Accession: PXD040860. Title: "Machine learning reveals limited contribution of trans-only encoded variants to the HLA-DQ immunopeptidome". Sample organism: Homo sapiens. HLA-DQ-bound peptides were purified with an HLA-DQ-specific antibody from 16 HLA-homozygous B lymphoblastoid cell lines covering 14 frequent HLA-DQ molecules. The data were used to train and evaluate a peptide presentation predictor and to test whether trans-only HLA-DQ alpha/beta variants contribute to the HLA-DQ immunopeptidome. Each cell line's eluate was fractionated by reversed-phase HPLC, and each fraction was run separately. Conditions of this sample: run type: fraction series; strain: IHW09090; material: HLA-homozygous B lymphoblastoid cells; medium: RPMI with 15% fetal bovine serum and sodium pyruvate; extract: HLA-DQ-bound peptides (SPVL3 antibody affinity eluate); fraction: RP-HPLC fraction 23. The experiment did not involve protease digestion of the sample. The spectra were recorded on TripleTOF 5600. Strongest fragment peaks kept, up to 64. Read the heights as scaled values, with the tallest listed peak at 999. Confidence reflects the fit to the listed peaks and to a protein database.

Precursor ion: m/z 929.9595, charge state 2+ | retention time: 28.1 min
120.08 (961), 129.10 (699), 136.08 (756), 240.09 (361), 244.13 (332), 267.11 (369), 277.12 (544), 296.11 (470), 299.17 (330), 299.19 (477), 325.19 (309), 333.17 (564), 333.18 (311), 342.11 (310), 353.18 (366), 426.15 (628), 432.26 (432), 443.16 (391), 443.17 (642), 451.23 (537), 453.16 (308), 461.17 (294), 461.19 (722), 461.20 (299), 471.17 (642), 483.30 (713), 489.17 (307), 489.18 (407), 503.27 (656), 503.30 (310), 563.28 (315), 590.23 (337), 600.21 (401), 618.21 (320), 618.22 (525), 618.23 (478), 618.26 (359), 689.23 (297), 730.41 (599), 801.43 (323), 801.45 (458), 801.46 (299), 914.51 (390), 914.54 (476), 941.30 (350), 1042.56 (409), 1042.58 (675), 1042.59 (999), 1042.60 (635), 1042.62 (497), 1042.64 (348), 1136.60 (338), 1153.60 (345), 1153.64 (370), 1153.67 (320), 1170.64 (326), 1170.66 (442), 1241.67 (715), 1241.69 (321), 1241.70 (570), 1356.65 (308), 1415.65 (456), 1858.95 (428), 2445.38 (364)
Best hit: RGHPAGM[Oxidation]TYAANILPHH
Match confidence: 0.90
Chemical formula: C81H123N27O22S | Mass error: -0.7 ppm | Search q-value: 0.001 | Organism: Homo sapiens | Measured neutral mass: 1857.904 Da | Order not shown by the fragments: R1-M7, T8-A10, N12-I13, L14-H17
Fragment ions:
- immonium Y, 136.08
- b3-H2O, 333.18
- y4, 503.27
- y6, 730.41
- y7, 801.43
- y10, 1136.60
- b13, 1356.65